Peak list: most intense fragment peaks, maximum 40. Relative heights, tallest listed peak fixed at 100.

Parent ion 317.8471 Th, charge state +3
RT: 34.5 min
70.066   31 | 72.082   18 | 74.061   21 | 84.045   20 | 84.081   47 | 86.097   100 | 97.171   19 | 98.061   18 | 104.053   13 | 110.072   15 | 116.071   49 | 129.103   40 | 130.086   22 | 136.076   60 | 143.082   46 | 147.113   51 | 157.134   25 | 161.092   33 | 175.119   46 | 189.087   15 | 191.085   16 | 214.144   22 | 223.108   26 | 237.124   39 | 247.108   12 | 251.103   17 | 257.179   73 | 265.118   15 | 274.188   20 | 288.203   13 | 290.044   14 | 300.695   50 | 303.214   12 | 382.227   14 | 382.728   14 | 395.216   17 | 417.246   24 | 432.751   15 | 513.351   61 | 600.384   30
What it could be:
* STYSPIKR | secure, 99%
Mods: none
Chemical formula: C42H70N12O13
Theoretical neutral mass: 950.5185 Da
Precursor error: +1.0 ppm
Share of listed intensity explained: 60%
Bonds covered: 6 of 7
From protein: Short stop, isoform H (shot, A1Z9J3)
Residues: 5601-5608
Species: Drosophila melanogaster
Neutral mass: 950.519 Da
Fragment matches:
- 70.066: P immonium
- 74.061: T immonium
- 84.081: K-NH3 immonium
- 86.097: L/I immonium
- 136.076: Y immonium
- 161.092: a2+
- 175.119: y1+
- 189.087: b2+
- 223.108: int. YS-CO
- 237.124: int. TY-CO
- 247.108: int. TY-H2O
- 251.103: int. YS
- 257.179: y4++
- 265.118: int. TY
- 300.695: y5++
- 303.214: y2+
- 382.227: y6++
- 432.751: y7++
- 513.351: y4+
- 600.384: y5+

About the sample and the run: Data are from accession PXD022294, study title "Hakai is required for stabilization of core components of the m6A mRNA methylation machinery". Sample organism: Drosophila melanogaster. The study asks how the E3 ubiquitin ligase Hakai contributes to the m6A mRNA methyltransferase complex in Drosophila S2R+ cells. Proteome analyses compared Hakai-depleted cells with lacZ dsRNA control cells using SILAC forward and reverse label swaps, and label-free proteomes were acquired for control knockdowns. Experimental condition: strain: S2R+; material: cells; genotype: control knockdown (lacZ dsRNA). Protease: trypsin. Instrument used: Q Exactive Plus. Fragmentation used: HCD.